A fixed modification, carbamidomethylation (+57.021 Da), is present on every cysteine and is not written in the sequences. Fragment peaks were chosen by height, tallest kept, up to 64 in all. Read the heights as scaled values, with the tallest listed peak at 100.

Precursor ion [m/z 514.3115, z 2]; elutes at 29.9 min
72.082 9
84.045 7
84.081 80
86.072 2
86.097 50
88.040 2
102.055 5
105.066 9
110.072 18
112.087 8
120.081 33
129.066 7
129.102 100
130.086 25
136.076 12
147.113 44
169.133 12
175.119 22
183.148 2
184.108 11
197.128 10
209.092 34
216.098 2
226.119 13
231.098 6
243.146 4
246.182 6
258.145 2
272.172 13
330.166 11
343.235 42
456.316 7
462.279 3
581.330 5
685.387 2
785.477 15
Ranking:
- NKTEVLPVK (confident, 99%)
Calculated mass: 1026.6073 Da; Precursor mass error: +1.1 ppm; Bond coverage: 5 of 8; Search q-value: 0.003
Ions assigned:
m/z 72.082: imm V
m/z 84.045: imm E-H2O
m/z 84.081: imm K-NH3
m/z 86.097: imm L/I
m/z 102.055: imm E
m/z 129.102: y1-H2O+
m/z 130.086: y1-NH3+
m/z 147.113: y1+
m/z 226.119: b2-NH3+
m/z 243.146: b2+
m/z 246.182: y2+
m/z 330.166: int. TEV
m/z 343.235: y3+
m/z 456.316: y4+
m/z 685.387: b6+
m/z 785.477: y7+

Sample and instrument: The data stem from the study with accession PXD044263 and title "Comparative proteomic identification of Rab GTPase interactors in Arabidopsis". Source species: Arabidopsis thaliana. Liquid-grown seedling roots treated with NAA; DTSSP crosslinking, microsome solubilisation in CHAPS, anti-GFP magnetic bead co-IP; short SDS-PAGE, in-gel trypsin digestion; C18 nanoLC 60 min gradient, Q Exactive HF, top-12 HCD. Recorded for this sample: strain: Col-0; material: roots; treatment: naphthyl acetic acid; dose: 5 µM; time: 3 days after treatment (17 days growth); medium: 0.3x Murashige and Skoog, 1% sucrose, liquid; extract: anti-GFP co-immunoprecipitation of crosslinked microsomes. Enzyme: trypsin.